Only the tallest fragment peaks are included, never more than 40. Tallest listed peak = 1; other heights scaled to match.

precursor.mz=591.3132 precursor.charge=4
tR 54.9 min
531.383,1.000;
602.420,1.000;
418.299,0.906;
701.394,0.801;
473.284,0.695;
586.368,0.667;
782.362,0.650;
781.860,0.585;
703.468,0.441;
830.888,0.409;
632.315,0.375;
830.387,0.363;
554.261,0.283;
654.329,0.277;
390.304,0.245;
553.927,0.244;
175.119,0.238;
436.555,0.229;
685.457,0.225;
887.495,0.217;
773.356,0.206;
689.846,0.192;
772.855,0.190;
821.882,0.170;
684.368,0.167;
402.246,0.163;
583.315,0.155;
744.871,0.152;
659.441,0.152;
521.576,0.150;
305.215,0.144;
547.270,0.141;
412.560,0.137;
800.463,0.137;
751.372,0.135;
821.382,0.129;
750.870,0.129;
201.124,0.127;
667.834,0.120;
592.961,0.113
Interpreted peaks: y1 +R at 175.12; y3 +NI at 402.25; y4 +A at 473.28; y5 +I at 586.37; y6 +D at 701.39; y7 +V at 800.46; y8 +S at 887.50; y14++ at 781.86; y15++ +P at 830.39; b1 +[TMTpro]-I at 418.30; b2 +L at 531.38; b3 +A at 602.42; b4 +T at 703.47; y6-NH3 at 684.37; y14-H2O++ at 772.86; y15-H2O++ at 821.38; b4-H2O at 685.46; a1 at 390.30; intact tag at 305.22; y14-H2O++ iso1 at 773.36; y14++ iso1 at 782.36; y15-H2O++ iso1 at 821.88; y15++ iso1 at 830.89
Rank 1: [TMTpro]-ILATPPQEDAPSVDIANIR with a calcium ion in place of two protons (+37.947 Da) (unlocalised) (prob. 90%)
Protein: Transketolase (Tkt, P40142)
Location: 284-302
Measured neutral mass: 2361.224 Da

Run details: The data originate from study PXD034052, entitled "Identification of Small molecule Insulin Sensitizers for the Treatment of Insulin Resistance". The sample was prepared from Mus musculus. Recorded for this sample: multiplex: pooled TMTpro-16plex channels of mixed experimental conditions. Proteolysis was carried out with trypsin. Mass spectrometer Orbitrap Eclipse, fragmentation HCD.